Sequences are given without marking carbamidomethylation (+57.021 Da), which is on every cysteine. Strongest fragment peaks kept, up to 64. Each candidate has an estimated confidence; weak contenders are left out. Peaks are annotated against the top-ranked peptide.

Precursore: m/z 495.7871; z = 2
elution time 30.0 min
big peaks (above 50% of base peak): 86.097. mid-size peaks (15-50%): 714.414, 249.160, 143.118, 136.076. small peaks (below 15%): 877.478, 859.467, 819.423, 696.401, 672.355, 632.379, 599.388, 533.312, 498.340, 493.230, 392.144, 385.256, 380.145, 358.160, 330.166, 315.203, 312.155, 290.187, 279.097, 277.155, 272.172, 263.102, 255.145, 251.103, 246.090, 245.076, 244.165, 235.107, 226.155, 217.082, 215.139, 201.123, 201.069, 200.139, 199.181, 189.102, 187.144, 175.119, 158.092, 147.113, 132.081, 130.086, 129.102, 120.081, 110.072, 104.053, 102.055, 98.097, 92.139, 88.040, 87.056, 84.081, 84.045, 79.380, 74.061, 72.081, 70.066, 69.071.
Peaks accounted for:
175.12 y1 +R
272.17 y2 +P
385.26 y3 +I
498.34 y4 +L
599.39 y5 +T
714.41 y6 +D
877.48 y7 +Y
277.16 b2 +IY
493.23 b4 +DT
158.09 y1-NH3
255.15 y2-NH3
696.40 y6-H2O
859.47 y7-H2O
249.16 a2
187.14 int TL-CO
215.14 int TL
217.08 int DT
251.10 int YD-CO
279.10 int YD
312.16 int DTL-H2O
330.17 int DTL
380.15 int YDT
70.07 imm(P)
74.06 imm(T)
86.10 imm(L/I)
88.04 imm(D)
136.08 imm(Y)
Top hit: IYDTLIPR
Confidence: 0.99
Molecular formula: C46H75N11O13; Monoisotopic mass: 989.5546 Da; Precursor mass error: +5.1 ppm; Precursor neutral mass: 989.560 Da; Order taken from the database: none

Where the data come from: The sample is from Roseburia intestinalis L1-82. Recorded for this sample: strain: L1-82; genome: PRJNA30005; medium: YCFA with 0.5% acetylated galactoglucomannan; time: mid-exponential phase. Enzymatic digestion was performed using trypsin. Fragment spectra were generated by HCD and measured on Q Exactive.